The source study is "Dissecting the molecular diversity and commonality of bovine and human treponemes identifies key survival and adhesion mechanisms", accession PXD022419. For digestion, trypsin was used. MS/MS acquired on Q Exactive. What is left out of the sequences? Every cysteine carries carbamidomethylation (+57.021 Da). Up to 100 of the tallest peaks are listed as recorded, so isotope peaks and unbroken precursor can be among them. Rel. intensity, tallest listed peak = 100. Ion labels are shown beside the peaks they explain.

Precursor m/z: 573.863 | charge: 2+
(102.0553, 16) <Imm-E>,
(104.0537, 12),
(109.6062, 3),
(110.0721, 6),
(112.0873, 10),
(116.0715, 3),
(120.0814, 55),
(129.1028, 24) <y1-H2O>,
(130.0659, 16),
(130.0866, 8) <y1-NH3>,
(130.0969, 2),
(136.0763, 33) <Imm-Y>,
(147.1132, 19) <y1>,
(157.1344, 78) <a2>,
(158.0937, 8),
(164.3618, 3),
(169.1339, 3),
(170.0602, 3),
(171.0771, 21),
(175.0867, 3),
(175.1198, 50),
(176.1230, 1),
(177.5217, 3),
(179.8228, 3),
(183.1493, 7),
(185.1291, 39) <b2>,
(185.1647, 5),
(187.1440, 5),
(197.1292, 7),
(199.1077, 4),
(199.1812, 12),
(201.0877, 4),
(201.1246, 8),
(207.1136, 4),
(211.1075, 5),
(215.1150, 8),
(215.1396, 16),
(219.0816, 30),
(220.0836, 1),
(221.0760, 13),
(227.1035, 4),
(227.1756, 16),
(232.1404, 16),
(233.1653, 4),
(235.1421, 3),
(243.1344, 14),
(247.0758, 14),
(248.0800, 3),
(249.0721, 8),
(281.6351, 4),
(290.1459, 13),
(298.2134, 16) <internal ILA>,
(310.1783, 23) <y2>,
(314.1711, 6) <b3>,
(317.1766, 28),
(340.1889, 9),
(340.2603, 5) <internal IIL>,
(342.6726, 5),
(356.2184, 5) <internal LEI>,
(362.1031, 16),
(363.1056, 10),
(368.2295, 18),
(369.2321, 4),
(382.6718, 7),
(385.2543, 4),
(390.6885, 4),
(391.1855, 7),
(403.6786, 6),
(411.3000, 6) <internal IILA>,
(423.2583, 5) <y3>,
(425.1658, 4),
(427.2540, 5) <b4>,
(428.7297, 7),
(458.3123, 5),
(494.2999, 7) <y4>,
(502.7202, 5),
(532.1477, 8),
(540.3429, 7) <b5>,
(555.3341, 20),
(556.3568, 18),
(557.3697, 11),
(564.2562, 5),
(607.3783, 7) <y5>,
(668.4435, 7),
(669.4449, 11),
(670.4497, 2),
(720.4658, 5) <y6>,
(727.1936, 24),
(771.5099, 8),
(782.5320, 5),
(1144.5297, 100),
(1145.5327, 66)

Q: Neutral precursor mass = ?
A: Take the m/z, subtract 1.00728, multiply what remains by 2, and you get 1145.711 Da.

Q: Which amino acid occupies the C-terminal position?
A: Lysine, written K.

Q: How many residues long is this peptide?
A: Number of residues: 10.

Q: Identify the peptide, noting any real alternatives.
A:
1. ALEIILAIYK (prob. 0.99)

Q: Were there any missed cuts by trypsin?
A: It has none.

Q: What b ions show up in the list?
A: b2, b3, b4 and b5.